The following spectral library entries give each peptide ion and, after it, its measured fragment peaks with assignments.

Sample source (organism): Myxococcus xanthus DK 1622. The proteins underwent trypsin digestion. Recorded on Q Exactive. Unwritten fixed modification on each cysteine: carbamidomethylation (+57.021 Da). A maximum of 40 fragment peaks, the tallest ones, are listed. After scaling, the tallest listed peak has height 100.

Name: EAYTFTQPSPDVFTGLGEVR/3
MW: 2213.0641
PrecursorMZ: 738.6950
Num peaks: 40
157.097 26 int PS-CO
173.092 17 a2
175.119 35 y1
185.092 46 int PS
187.144 15
201.087 28 b2
213.087 68 int PD
215.139 33
221.128 20 int TF-CO
230.113 20 int TQ
243.134 29
249.124 22 int TF
274.187 47 y2
312.155 34 int PDV
318.145 15
397.172 19 int PSPD
429.176 31
447.189 34 b4-H2O
460.253 61 y4
565.806 22
573.337 21 y5
594.254 18 b5-H2O
595.321 23
630.357 100 y6
680.354 17
695.300 16 b6-H2O
731.405 97 y7
793.433 30
823.352 17
841.369 14 b7
878.473 96 y8
892.505 24
977.544 29 y9
991.580 15
1008.519 17
1092.575 19 y10
1123.589 18
1130.588 14
1189.621 91 y11
1373.705 29 y13
Probability correct: 0.99

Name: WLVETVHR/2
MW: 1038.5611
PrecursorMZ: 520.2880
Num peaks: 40
72.082 15 imm(V)
86.097 12 imm(L/I)
120.081 21
129.102 5
130.065 18
132.081 10
136.076 24
158.092 5 y1-NH3
159.092 60 imm(W)
167.055 8
170.060 20
175.119 37 y1
185.165 5
187.086 9
200.143 21
223.108 8
227.154 10
242.138 7
251.102 5
255.149 48
272.176 95 a2
283.144 11
286.151 6
295.151 6 y2-NH3
299.062 11
300.062 14
300.170 36 b2
312.180 7 y2
411.247 6 y3
504.257 8
511.775 20 p-NH3²⁺
512.292 27 y4
556.321 12
623.328 5 y5-H2O
641.336 39 y5
643.352 9
740.404 100 y6
790.418 10
853.488 28 y7
877.447 6
Probability correct: 0.99

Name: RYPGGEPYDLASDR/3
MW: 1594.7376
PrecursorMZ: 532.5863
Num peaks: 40
110.072 43
120.081 42
129.103 52
130.087 19
136.076 54 imm(Y)
147.113 40
157.134 12
158.092 14 y1-NH3
159.092 13
169.133 22
173.129 39
175.119 69 y1
183.077 12
183.112 13
186.086 18
187.144 32
200.103 15
201.123 39 int DL-CO
215.139 19
217.137 19
218.150 32
229.118 28 int DL
233.128 34
320.170 16 b2
376.150 31 int PYD
377.177 21 y3
448.216 47 y4
561.299 48 y5
622.329 13
632.314 43 a6
635.352 12
636.357 15
660.309 100 b6
676.324 54 y6
821.427 28
839.389 25 y7
847.432 36
863.425 20
936.446 15 y8
1035.453 15 b9
Probability correct: 0.99

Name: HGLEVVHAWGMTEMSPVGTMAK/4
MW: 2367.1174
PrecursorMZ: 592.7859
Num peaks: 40
169.134 36 int PV-CO
175.119 22
185.092 12 int SP
185.165 12
195.089 25 b2
197.128 14 int PV
213.087 18
218.150 15 y2
226.155 21
251.121 15
251.150 14
296.124 28
352.194 69 y7²⁺
355.070 20
386.708 26 b7²⁺
422.227 23 b8²⁺
460.254 21
507.259 59 y5
515.268 16 b9²⁺
531.288 15
536.285 12 b5
543.778 78 b10²⁺
606.328 32 y6
609.303 35 b11²⁺
635.350 25 b6
650.816 58 b12-H2O²⁺
659.821 17 b12²⁺
660.323 18 b12²⁺+i
680.362 13
703.380 100 y7
715.336 36 b13-H2O²⁺
724.341 49 b13²⁺
735.381 13
736.383 20
772.407 16 b7
790.414 37 y8
843.446 20 b8
891.463 29
904.403 21
921.446 14 y9
Probability correct: 0.99

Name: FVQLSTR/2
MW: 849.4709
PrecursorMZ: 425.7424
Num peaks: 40
70.066 11
72.082 28 imm(V)
84.045 5 imm(Q-NH3)
84.082 6
86.097 14 imm(L/I)
90.056 6
101.071 11 imm(Q)
110.072 8
113.071 3
120.081 100 imm(F)
129.102 6
136.076 3
147.113 4
157.134 2
158.093 2 y1-NH3
175.119 9 y1
191.118 18
195.042 2
197.129 3
204.135 2
219.114 19
219.149 37 a2
228.134 4 int VQ
231.141 3
233.129 3
247.144 6 b2
261.124 2
281.155 6
293.669 9 y5-H2O²⁺
301.187 34
363.199 8 y3
375.204 2 b3
464.250 3
476.283 11 y4
561.303 6
586.334 3 y5-H2O
587.317 7 y5-NH3
604.342 30 y5
632.340 5
703.403 4
Probability correct: 0.99